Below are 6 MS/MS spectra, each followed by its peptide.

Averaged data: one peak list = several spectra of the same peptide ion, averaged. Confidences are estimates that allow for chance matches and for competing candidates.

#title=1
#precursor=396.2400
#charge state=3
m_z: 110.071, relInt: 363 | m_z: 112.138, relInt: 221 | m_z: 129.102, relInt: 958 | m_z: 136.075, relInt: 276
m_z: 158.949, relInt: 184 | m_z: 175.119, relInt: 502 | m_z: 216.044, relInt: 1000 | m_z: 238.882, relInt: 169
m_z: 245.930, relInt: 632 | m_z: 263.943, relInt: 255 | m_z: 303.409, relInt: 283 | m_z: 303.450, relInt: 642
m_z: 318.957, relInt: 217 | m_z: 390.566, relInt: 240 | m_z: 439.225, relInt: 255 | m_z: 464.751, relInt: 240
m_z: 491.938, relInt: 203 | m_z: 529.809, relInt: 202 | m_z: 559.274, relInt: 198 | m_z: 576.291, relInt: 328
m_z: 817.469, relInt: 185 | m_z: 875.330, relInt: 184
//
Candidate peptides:
#1 KIQKLHTYR, probability 0.99
Formula: C54H91N17O13
Fragment annotation: 110.07 = imm H, 136.08 = imm Y, 175.12 = y(1), 390.57 = prec-NH3+++, 439.23 = y(3), 464.75 = y(7)-NH3++, 529.81 = y(8)++, 576.29 = y(4), 817.47 = y(6)

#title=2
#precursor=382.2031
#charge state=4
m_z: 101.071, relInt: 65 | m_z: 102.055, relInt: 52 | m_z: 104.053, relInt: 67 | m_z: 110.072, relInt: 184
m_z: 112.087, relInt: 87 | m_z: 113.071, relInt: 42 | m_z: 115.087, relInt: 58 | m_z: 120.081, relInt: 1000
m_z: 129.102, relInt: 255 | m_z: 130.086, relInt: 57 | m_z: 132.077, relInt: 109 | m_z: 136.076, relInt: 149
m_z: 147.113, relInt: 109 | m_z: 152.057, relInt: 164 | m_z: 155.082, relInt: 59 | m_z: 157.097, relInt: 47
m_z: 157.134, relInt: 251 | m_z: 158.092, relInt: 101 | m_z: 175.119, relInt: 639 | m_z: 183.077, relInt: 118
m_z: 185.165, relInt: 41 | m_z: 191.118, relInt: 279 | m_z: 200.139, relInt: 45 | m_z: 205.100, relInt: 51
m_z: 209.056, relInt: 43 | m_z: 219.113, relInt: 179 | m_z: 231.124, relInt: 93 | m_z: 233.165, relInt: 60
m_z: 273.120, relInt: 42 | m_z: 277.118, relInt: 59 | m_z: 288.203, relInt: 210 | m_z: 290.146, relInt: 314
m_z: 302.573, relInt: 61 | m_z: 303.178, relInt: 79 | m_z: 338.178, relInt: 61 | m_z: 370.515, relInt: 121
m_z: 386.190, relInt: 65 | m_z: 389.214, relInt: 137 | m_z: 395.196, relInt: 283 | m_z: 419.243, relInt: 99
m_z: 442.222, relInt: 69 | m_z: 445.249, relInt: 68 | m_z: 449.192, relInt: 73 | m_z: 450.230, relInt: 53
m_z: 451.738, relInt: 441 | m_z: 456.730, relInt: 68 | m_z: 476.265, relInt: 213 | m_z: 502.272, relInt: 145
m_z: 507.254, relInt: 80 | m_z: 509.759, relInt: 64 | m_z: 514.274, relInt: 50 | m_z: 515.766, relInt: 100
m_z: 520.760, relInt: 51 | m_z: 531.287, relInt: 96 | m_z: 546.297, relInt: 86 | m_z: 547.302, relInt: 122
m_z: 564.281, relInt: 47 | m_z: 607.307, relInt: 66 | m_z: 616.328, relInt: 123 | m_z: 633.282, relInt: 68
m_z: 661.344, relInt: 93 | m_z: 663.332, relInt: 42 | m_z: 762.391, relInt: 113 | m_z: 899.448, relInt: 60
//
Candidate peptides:
#1 LAQADKHTNAGMLR, probability 0.99
Formula: C63H108N22O20S
Fragment annotation: 101.07 = imm Q, 104.05 = imm M, 110.07 = imm H, 112.09 = imm R-NH3, 157.13 = a(2), 158.09 = y(1)-NH3, 175.12 = y(1), 288.20 = y(2), 419.24 = y(3), 450.23 = y(8)++, 476.27 = y(4), 514.27 = y(9)++, 547.30 = y(5), 607.31 = y(11)++, 661.34 = y(6), 762.39 = y(7), 899.45 = y(8)

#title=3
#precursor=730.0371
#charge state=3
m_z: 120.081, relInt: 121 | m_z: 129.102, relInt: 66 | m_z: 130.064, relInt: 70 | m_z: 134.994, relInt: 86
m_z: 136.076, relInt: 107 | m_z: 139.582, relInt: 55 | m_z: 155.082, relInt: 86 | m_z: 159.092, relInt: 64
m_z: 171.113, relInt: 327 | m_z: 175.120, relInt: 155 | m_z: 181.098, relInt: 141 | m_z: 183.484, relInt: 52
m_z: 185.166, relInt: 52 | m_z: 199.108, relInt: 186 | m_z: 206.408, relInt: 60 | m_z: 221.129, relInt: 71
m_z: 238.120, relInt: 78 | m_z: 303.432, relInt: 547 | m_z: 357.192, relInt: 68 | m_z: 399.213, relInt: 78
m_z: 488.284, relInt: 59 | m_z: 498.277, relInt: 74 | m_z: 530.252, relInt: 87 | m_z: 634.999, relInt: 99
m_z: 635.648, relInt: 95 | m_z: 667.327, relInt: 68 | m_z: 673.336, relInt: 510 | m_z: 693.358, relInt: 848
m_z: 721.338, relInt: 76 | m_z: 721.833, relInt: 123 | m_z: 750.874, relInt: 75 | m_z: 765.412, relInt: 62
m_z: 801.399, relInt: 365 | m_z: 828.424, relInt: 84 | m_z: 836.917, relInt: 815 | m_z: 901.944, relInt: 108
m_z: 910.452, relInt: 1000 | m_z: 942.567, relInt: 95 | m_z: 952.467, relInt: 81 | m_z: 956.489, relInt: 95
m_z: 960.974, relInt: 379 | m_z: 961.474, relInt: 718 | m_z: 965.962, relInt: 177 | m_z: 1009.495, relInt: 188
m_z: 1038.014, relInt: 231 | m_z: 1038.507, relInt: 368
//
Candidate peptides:
#1 LGPTFATDVRTWLAEMSHR, probability 0.99
Formula: C97H150N28O28S
Fragment annotation: 120.08 = imm F, 155.08 = int. GP, 159.09 = imm W, 171.11 = b(2), 175.12 = y(1), 181.10 = int. PT-H2O, 199.11 = int. PT, 399.21 = y(3), 498.28 = b(5)-H2O, 530.25 = y(4), 673.34 = y(17)+++, 693.36 = y(11)++, 750.87 = y(12)++, 765.41 = b(14)++, 801.40 = y(13)++, 836.92 = y(14)++, 901.94 = y(15)-NH3++, 910.45 = y(15)++, 952.47 = y(16)-NH3++, 960.97 = y(16)++, 961.47 = y(16)++ M+1, 1009.50 = y(17)++, 1038.01 = y(18)++, 1038.51 = y(18)++ M+1

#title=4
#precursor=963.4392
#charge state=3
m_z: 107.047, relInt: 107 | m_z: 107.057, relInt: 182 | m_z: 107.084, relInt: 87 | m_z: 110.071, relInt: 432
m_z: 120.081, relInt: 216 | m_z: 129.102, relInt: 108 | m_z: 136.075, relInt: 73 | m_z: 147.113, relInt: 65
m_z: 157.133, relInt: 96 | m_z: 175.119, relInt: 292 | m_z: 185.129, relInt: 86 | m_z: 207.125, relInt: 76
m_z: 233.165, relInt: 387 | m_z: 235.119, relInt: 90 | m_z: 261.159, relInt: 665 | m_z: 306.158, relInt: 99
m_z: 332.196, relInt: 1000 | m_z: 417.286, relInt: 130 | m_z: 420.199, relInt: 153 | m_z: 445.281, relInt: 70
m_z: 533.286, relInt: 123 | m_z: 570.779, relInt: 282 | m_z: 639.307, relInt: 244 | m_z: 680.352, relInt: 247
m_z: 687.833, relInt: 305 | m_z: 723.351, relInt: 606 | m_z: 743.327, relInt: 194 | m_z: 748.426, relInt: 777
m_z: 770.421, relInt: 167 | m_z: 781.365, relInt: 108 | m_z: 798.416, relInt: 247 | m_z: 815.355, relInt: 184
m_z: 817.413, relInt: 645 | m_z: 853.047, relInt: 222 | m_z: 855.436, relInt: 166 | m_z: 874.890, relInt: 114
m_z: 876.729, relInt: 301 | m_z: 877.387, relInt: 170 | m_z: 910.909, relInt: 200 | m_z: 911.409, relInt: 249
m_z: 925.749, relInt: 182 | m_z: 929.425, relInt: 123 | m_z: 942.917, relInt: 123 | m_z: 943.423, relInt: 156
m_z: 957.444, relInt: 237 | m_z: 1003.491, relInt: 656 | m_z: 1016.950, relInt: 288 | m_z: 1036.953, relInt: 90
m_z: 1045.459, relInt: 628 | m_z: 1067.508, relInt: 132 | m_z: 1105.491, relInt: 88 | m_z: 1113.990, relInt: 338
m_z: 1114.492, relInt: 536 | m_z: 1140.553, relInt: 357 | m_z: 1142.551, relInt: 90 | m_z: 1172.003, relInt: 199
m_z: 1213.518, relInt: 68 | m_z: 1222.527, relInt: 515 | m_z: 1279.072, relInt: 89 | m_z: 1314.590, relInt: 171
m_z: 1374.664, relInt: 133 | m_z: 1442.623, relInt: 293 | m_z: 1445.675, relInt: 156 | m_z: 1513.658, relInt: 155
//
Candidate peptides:
#1 LFAITDHGPDMEDAPHHWHFIN[Deamidated]MR, probability 0.99
Formula: C130H182N36O36S2
Fragment annotation: 110.07 = imm H, 120.08 = imm F, 157.13 = int. AI-CO, 175.12 = y(1), 185.13 = int. AI, 207.13 = int. PH-CO, 233.17 = a(2), 235.12 = int. PH, 261.16 = b(2), 306.16 = y(2), 332.20 = b(3), 417.29 = a(4), 445.28 = b(4), 770.42 = a(7), 781.37 = y(12)++, 798.42 = b(7), 853.05 = y(21)+++, 855.44 = b(8), 876.73 = y(22)+++, 911.41 = y(14)++, 925.75 = y(23)+++, 942.92 = b(17)++, 943.42 = b(17)++ M+1, 957.44 = prec-H2O+++, 1036.95 = y(17)-H2O++, 1067.51 = b(10), 1105.49 = y(18)-H2O++, 1114.49 = y(18)++, 1172.00 = y(19)++, 1213.52 = y(20)-H2O++, 1222.53 = y(20)++, 1279.07 = y(21)++, 1314.59 = y(22)++, 1442.62 = b(13), 1513.66 = b(14)

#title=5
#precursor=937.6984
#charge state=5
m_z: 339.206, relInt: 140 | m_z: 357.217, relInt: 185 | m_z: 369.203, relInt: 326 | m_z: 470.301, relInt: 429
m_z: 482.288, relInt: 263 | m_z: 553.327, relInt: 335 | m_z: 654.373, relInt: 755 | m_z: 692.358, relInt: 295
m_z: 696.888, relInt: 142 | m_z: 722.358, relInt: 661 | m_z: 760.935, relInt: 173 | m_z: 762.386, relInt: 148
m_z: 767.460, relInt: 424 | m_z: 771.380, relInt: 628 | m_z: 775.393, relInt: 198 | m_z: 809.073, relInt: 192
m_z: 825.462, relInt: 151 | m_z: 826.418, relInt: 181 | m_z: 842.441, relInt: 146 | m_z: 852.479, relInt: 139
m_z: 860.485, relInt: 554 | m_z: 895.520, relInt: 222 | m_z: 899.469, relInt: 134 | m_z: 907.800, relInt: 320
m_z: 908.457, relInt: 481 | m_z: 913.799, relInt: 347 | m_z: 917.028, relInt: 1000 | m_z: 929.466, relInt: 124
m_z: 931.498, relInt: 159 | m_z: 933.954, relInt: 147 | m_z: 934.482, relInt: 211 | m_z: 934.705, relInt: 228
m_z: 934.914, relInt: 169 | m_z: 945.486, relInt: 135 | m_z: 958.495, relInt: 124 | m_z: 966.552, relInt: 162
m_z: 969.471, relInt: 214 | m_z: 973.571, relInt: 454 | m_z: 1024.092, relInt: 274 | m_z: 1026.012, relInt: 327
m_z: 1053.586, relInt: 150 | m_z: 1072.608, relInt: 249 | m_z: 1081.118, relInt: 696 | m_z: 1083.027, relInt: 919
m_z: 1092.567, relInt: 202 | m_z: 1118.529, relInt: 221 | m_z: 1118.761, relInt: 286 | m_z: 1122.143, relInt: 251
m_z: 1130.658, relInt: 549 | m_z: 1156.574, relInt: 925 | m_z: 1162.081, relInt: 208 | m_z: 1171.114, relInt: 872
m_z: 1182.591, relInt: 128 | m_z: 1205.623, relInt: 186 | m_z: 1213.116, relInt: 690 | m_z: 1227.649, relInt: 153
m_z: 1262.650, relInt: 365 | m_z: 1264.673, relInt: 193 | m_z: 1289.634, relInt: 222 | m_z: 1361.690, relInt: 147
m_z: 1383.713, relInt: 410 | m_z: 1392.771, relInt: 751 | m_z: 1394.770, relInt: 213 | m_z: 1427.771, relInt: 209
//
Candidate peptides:
#1 KMDGNKQEAALGAGAAHSEALNFIVNTILAQKPELSAQLTAIGHR, probability 0.90
Formula: C203H335N61O64S
Fragment annotation: 369.20 = y(3), 482.29 = y(4), 553.33 = y(5), 654.37 = y(6), 696.89 = y(13)++, 722.36 = b(22)+++, 760.94 = y(14)++, 767.46 = y(7), 771.38 = b(23)+++, 809.07 = b(24)+++, 860.49 = y(16)++, 895.52 = y(8), 913.80 = b(27)+++, 917.03 = y(17)++, 933.95 = b(19)++, 966.55 = y(9), 969.47 = b(20)++, 973.57 = y(18)++, 1024.09 = y(19)++, 1026.01 = b(21)++, 1053.59 = y(10), 1072.61 = y(20)-NH3++, 1081.12 = y(20)++, 1083.03 = b(22)++, 1122.14 = y(21)-NH3++, 1130.66 = y(21)++, 1156.57 = b(23)++, 1213.12 = b(24)++, 1262.65 = b(25)++, 1361.69 = b(27)-NH3++, 1392.77 = y(13)

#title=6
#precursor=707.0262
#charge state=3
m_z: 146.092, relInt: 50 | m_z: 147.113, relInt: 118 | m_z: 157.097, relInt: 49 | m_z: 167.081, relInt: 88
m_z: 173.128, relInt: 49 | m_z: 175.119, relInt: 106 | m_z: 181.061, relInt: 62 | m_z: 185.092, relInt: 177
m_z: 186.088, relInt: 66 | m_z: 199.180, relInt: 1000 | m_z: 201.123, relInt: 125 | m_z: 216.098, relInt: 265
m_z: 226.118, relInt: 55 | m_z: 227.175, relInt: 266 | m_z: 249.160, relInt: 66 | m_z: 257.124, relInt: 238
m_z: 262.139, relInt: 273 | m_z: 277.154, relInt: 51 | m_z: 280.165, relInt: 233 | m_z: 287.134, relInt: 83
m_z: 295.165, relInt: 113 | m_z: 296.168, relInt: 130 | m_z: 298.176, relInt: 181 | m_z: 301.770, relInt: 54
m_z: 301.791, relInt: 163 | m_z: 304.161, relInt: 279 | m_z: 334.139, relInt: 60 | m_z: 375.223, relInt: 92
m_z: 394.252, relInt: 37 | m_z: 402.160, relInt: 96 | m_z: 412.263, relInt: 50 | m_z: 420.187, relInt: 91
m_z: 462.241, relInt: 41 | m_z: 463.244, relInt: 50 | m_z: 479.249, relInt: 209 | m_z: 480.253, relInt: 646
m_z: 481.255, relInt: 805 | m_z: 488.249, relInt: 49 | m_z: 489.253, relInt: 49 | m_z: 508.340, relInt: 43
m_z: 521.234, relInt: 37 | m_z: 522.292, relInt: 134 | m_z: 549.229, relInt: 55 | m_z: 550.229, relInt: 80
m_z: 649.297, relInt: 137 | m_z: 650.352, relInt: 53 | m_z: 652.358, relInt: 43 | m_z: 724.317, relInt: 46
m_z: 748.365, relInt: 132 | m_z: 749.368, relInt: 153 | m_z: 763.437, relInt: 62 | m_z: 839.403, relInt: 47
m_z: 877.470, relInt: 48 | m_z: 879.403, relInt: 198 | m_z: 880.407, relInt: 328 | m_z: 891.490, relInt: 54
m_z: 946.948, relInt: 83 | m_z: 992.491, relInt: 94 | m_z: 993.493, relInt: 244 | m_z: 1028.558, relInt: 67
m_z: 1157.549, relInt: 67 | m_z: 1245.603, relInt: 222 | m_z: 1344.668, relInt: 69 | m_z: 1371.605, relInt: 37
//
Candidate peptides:
#1 LISQADFVGC[Carbamidomethyl]HQLQFIDK, probability 0.99
Formula: C95H147N25O28S
Fragment annotation: 147.11 = y(1), 199.18 = a(2), 227.18 = b(2), 262.14 = y(2), 287.13 = int. SQA, 304.16 = int. FVG, 334.14 = int. ADF, 375.22 = y(3), 402.16 = int. SQAD, 522.29 = y(4), 650.35 = y(5), 763.44 = y(6), 839.40 = y(14)++, 891.49 = y(7), 946.95 = y(16)++, 1028.56 = y(8), 1245.60 = y(10), 1344.67 = y(11)

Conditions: organism=Escherichia coli. Fragmentation was done with HCD.